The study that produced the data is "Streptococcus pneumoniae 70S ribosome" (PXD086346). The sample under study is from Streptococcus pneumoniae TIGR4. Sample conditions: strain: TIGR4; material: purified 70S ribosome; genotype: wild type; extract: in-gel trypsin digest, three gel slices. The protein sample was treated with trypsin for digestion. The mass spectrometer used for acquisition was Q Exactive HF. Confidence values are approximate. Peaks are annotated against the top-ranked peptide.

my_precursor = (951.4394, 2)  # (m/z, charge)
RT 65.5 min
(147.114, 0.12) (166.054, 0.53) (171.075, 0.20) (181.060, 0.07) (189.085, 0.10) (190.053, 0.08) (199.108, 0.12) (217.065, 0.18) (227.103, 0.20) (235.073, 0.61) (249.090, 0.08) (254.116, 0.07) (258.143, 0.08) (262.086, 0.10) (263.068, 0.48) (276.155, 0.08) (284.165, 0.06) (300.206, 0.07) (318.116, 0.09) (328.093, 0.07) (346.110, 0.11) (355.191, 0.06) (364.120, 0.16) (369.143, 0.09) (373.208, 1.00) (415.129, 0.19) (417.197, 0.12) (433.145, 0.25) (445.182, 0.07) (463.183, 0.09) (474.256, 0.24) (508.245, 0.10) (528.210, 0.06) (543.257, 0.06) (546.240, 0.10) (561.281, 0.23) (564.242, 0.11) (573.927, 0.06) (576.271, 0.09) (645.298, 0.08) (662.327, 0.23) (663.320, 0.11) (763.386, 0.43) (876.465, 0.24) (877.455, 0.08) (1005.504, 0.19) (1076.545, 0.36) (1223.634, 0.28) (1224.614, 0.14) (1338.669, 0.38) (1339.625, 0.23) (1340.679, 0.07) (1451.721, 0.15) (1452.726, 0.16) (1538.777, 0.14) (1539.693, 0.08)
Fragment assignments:
y1 147.114
int(TS-18) 171.075
int(TS) 189.085
int(TP) 199.108
int(PE) 227.103
a2 235.073
int(M[+15.9949]T) 249.090
y2-18 258.143
b2 263.068
y2 276.155
b3-18 346.110
y3-18 355.191
b3 364.120
y3 373.208
int(TSLD) 417.197
b4-18 433.145
int(DFAE) 463.183
y4 474.256
y5 561.281
b5 564.242
y6-17 645.298
y6 662.327
y7 763.386
y8 876.465
y9 1005.504
y10 1076.545
y11 1223.634
y13 1451.721
y13 M+1 1452.726
y14 1538.777
Best candidate: N[+0.9840]M[+15.9949]TSLDFAEITTSTPEK
P(correct): 0.99
PTMs: deamidation on N1 and oxidation on M2 | Matched intensity: 67% | Bonds covered: 15 of 16 | From protein: Large ribosomal subunit protein uL2 (rplB, Q97SV2) | Location: 15-31 | Taxon: Streptococcus pneumoniae